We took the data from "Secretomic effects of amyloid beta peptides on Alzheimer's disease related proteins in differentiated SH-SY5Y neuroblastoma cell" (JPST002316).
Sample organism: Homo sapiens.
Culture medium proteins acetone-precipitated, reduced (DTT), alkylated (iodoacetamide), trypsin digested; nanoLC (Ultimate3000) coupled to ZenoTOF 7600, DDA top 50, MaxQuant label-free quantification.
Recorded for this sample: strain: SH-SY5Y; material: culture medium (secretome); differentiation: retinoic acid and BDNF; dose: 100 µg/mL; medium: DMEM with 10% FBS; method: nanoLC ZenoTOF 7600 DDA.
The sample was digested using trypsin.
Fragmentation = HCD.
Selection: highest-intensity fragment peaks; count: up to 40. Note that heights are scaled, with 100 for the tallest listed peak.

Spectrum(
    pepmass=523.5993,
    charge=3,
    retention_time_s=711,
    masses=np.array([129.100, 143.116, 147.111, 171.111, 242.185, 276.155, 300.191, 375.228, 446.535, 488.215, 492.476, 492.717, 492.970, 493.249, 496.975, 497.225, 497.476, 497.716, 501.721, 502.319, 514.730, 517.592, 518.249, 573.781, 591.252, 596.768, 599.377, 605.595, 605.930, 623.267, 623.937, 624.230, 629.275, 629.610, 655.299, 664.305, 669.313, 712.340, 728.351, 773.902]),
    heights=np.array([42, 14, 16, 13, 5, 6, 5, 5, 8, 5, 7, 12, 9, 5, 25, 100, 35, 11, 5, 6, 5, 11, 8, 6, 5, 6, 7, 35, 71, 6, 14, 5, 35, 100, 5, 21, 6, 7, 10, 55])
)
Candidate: LKEC[+57.0215]C[+57.0215]EKPLLEK + a sodium ion in place of a proton (+21.982 Da) (site open)
Chance of being right: 40%
Precursor neutral mass: 1567.776 Da
Identified fragments:
y1-H2O 129.100
y10++ 664.305
y1 147.111
prec-H2O+++ 517.592
y11++ 728.351
y5 599.377
y4 502.319
y2 276.155
b2 242.185
y10-H2O++ 655.299
y5++ 300.191